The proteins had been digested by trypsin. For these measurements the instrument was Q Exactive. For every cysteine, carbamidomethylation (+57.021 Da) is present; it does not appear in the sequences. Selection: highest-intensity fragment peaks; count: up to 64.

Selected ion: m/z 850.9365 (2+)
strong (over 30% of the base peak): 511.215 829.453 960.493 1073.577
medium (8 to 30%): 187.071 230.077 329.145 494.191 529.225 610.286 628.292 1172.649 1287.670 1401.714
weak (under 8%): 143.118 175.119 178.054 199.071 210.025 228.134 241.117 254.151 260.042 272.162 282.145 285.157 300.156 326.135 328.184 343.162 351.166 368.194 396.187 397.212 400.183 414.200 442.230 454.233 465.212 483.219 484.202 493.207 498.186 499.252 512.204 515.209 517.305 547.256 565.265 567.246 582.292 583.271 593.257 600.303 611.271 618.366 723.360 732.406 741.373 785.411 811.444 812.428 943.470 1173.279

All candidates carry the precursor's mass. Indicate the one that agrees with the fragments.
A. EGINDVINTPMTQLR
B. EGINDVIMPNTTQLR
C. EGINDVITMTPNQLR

Selected: B, EGINDVIMPNTTQLR.

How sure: 99%
Ions assigned:
  175.119 y1
  187.071 b2
  228.134 int(IN)
  230.077 int(ND)
  272.162 a3
  282.145 b3-H2O
  285.157 int(GIN)
  300.156 b3
  328.184 int(DVI)
  329.145 int(NDV)
  343.162 int(IND)
  396.187 b4-H2O
  400.183 int(GIND)
  414.200 b4
  442.230 int(INDV)
  511.215 b5-H2O
  512.204 b5-NH3
  517.305 y4
  529.225 b5
  600.303 a6
  610.286 b6-H2O
  611.271 b6-NH3
  618.366 y5
  628.292 b6
  723.360 b7-H2O
  732.406 y6
  741.373 b7
  811.444 y7-H2O
  812.428 y7-NH3
  829.453 y7
  943.470 y8-NH3
  960.493 y8
  1073.577 y9
  1172.649 y10
  1287.670 y11
  1401.714 y12